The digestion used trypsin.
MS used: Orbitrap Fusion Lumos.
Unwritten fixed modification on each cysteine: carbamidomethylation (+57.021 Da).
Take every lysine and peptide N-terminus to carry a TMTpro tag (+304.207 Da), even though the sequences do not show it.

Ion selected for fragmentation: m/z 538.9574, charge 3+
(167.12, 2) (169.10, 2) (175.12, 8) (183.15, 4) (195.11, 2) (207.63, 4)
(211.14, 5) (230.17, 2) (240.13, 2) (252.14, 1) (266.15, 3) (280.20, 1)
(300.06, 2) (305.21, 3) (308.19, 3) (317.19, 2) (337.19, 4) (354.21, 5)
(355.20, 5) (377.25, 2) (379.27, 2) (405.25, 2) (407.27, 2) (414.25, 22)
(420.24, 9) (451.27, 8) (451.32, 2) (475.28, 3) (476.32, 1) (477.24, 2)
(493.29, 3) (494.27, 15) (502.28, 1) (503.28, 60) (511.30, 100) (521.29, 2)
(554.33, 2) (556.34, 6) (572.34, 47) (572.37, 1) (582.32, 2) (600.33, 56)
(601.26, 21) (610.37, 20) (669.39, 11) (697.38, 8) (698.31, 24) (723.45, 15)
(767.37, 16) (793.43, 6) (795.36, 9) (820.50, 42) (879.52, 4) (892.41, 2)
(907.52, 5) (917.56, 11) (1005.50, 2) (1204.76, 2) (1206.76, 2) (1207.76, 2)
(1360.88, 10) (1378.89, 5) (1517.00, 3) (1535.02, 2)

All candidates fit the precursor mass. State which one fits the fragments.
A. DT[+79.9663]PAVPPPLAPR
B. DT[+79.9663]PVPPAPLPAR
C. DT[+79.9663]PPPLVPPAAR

C
Number of matched b and y ions: 5 for A, 5 for B and 15 for C.

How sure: 99%
Fragment assignments:
- 167.12: int PP-CO
- 169.10: int PA
- 175.12: y1
- 183.15: int PL-CO
- 195.11: int PP
- 207.63: y4(2+)
- 211.14: int PL
- 240.13: int PAA
- 266.15: int PPA
- 305.21: tag ion
- 308.19: int PPL
- 317.19: y3
- 337.19: int PPAA
- 405.25: int PPPL
- 407.27: int PPLV
- 414.25: y4
- 420.24: b1
- 494.27: y5-NH3
- 503.28: b2-H3PO4
- 511.30: y5
- 600.33: b3-H3PO4
- 601.26: b2
- 610.37: y6
- 697.38: b4-H3PO4
- 698.31: b3
- 723.45: y7
- 767.37: a4
- 795.36: b4
- 820.50: y8
- 892.41: b5
- 907.52: b6-H3PO4
- 917.56: y9
- 1005.50: b6